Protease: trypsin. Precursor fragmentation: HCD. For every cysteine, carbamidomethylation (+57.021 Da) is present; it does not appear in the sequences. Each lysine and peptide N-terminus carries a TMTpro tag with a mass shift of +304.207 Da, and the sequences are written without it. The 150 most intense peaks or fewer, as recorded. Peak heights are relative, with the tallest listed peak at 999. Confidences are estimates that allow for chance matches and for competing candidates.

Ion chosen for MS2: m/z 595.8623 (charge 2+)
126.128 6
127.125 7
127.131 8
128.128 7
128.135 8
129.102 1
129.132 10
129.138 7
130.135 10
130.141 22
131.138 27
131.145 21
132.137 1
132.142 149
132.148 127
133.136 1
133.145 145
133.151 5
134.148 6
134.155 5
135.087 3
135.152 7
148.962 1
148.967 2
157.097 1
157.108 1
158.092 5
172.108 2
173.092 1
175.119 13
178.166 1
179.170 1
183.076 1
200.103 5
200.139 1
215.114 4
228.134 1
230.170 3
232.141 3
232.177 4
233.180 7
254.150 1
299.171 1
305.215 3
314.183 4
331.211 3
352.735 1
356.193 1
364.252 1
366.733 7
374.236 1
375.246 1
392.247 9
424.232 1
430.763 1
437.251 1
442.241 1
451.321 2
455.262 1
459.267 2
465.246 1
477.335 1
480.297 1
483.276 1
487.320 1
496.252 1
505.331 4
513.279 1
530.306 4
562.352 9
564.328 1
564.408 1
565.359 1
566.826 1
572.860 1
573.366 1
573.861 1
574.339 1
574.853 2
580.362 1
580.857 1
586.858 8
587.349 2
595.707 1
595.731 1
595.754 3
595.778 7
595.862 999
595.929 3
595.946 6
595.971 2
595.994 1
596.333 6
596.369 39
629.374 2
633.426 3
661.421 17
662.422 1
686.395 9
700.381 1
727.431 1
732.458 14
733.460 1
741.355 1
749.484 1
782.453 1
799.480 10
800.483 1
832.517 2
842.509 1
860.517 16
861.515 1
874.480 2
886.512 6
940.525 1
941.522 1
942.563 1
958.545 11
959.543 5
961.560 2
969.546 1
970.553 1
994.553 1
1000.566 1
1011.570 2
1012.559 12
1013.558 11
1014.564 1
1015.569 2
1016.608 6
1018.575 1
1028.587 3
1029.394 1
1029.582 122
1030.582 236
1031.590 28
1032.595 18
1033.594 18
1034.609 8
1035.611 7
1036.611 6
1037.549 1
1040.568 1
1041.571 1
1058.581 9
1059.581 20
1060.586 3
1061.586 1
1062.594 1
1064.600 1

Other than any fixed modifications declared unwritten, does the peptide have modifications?
Nope.

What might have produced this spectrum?
SLGVAQVGR
P(correct): 99%

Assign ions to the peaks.
126.128  reporter ion
127.125  reporter ion
127.131  reporter ion
128.128  reporter ion
128.135  reporter ion
129.132  reporter ion
129.138  reporter ion
130.135  reporter ion
130.141  reporter ion
131.138  reporter ion
131.145  reporter ion
132.137  reporter ion
132.142  reporter ion
132.148  reporter ion
133.136  reporter ion
133.145  reporter ion
133.151  reporter ion
134.148  reporter ion
134.155  reporter ion
135.152  reporter ion
157.108  y(1)-H2O
158.092  y(1)-NH3
175.119  y(1)
215.114  y(2)-NH3
228.134  GVA internal
232.141  y(2)
299.171  VAQ internal
305.215  cleaved tag
314.183  y(3)-NH3
331.211  y(3)
356.193  GVAQ internal
364.252  a(1)
392.247  b(1)
442.241  y(4)-NH3
459.267  y(4)
477.335  a(2)
487.320  b(2)-H2O
505.331  b(2)
513.279  y(5)-NH3
530.306  y(5)
562.352  b(3)
586.858  parent-H2O^2+
587.349  parent-NH3^2+
595.862  parent^2+
629.374  y(6)
633.426  a(4)
661.421  b(4)
662.422  b(4) 13C
686.395  y(7)
732.458  b(5)
733.460  b(5) 13C
782.453  y(8)-NH3
799.480  y(8)
800.483  y(8) 13C
832.517  a(6)
842.509  b(6)-H2O
860.517  b(6)
861.515  b(6) 13C
942.563  b(7)-NH3
1016.608  b(8)